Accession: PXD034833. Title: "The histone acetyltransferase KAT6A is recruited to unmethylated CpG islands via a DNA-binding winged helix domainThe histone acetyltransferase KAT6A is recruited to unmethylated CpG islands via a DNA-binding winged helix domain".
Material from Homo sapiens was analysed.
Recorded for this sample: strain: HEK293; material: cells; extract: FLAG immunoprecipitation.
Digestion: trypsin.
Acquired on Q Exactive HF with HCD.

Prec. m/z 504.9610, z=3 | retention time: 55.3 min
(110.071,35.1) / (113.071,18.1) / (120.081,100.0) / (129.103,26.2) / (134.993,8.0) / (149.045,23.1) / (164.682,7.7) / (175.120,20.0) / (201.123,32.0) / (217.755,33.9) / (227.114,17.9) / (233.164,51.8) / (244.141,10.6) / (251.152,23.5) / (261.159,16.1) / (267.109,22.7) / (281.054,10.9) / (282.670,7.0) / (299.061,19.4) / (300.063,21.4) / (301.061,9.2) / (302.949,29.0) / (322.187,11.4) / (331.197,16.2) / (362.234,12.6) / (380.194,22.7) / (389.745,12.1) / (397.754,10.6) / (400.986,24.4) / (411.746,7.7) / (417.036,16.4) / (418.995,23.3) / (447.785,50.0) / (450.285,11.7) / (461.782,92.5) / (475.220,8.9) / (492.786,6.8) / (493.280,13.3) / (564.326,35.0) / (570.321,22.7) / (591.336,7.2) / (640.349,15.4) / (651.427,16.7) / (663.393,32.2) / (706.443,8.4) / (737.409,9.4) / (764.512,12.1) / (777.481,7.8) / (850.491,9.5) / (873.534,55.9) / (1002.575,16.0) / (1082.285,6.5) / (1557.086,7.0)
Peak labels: imm(F) 120.08, y7+ 873.53, a2+ 233.16, imm(H) 110.07, y4+ 564.33, y5+ 663.39, LH internal 251.15, HE internal 267.11, y9++ 570.32, LHE internal 380.19, y1+ 175.12, b2+ 261.16, y8+ 1002.58, b5+ 640.35, y8-NH3++ 493.28, y3+ 450.29, y2+ 322.19, b7+ 850.49, b6+ 737.41, y4++ 282.67, y8-H2O++ 492.79
Assignment: FLLHEPIVNKFR
Probability correct: 99%
Runners-up: none close
Mods: none; Elemental formula: C73H113N19O16; Calculated monoisotopic mass: 1511.8613 Da; Precursor mass error: -0.1 ppm; Intensity explained: 47%; Bond coverage: 10 of 11; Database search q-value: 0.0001; From protein: Pescadillo homolog (PES1, O00541); Residues: 72-83; Neutral mass: 1511.861 Da; Order taken from the database: F1-L2